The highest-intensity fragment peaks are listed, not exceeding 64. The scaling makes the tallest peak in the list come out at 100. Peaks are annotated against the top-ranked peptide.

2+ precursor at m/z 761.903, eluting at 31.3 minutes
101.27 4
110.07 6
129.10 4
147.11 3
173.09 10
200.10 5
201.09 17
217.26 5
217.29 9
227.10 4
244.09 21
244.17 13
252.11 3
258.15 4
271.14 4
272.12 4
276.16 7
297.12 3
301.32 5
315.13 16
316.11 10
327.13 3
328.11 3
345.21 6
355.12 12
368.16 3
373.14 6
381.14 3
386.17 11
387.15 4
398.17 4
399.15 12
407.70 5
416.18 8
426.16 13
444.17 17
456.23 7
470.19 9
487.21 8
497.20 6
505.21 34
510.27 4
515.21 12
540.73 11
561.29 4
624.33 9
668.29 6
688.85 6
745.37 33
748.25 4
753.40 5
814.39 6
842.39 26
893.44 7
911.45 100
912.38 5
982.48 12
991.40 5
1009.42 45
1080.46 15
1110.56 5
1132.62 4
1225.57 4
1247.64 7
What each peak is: 110.07 imm. H, 129.10 y1-H2O+, 147.11 y1+, 252.11 b2+, 258.15 y2-H2O+, 276.16 y2+, 510.27 b8++, 624.33 b10++, 688.85 b11++, 1132.62 b9+, 1247.64 b10+
Candidates, best first: {"HNEIRQQILDEK": 0.65}
Observed mass: 1521.791 Da

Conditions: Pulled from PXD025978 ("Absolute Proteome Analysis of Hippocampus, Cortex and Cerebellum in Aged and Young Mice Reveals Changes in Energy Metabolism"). The sample was prepared from Mus musculus. Experimental condition: strain: C57BL/10J; extract: SDS lysate, MED FASP LysC and trypsin digest. Protease for the digest: trypsin. Fragmentation: HCD; instrument: Q Exactive HF.